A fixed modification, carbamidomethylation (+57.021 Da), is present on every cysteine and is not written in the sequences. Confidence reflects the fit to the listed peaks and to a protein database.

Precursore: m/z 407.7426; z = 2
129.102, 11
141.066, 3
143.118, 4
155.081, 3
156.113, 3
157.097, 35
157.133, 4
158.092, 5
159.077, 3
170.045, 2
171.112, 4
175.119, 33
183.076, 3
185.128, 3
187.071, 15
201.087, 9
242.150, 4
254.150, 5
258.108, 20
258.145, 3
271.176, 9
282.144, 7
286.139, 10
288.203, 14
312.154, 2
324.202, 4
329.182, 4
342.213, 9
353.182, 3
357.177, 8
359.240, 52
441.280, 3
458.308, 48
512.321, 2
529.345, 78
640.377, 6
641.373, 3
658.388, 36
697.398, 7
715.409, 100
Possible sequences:
1) VGQ(deam)AVALR - 99%
Formula: C35H63N11O11; Precursor mass error: -0.3 ppm; Share of listed intensity explained: 91%; Bonds covered: 7 of 7; Protein match: C-terminal-binding protein 1 (CTBP1, Q13363); Order not shown by the fragments: none
What each peak is: 715.409 y7 | 529.345 y5 | 359.240 y3 | 458.308 y4 | 658.388 y6 | 157.097 b2 | 175.119 y1 | 258.108 internal GQ(deam)A | 187.071 internal GQ(deam) | 288.203 y2 | 129.102 a2 | 286.139 b3 | 342.213 y3-NH3 | 201.087 internal Q(deam)A | 271.176 y2-NH3 | 357.177 b4 | 158.092 y1-NH3 | 143.118 internal AV-CO | 171.112 internal AV | 242.150 internal AVA | 329.182 a4 | 157.133 internal AL-CO | 258.145 a3 | 159.077 internal GQ(deam)-CO | 185.128 internal AL | 441.280 y4-NH3 | 512.321 y5-NH3

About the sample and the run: Sample species: Homo sapiens. Proteins were digested with trypsin. Ions fragmented via HCD.